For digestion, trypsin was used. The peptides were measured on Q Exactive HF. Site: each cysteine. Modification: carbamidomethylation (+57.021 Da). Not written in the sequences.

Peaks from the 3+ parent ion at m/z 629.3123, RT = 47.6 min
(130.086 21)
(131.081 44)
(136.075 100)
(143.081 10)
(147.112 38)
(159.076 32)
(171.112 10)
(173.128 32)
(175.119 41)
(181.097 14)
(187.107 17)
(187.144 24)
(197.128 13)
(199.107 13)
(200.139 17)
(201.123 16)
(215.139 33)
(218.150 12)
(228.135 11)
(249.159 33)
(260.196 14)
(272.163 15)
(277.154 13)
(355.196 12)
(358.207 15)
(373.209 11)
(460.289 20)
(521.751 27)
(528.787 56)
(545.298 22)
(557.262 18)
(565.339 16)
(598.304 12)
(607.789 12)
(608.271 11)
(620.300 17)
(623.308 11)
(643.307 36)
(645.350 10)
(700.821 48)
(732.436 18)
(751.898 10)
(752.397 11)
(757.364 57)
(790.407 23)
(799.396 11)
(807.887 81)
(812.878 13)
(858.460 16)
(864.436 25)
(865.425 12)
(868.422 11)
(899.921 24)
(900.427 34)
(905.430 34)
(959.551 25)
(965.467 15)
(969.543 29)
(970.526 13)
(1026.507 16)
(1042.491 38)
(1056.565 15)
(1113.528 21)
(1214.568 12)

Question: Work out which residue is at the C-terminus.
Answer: Arginine, i.e. R.

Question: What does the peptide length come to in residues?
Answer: The peptide has 18 residues.

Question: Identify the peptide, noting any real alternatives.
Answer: SALTLDATAHDTNDLTAR [0.99]

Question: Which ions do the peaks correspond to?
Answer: 131.081 -> a2 | 159.076 -> b2 | 175.119 -> y1 | 187.144 -> internal-LT-CO | 197.128 -> internal-LT-H2O | 215.139 -> internal-LT | 272.163 -> b3 | 355.196 -> b4-H2O | 373.209 -> b4 | 460.289 -> y4 | 521.751 -> y9^2 | 557.262 -> y10^2 | 607.789 -> y11^2 | 623.308 -> precursor-H2O^3 | 643.307 -> y12^2 | 700.821 -> y13^2 | 757.364 -> y14^2 | 790.407 -> y7 | 807.887 -> y15^2 | 864.436 -> y16^2 | 905.430 -> y8 | 1042.491 -> y9 | 1113.528 -> y10 | 1214.568 -> y11

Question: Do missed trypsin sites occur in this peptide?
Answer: No, none.

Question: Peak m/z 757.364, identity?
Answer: The peak at m/z 757.364 is y14^2: the last 14 residues (LDATAHDTNDLTAR), charge 2+.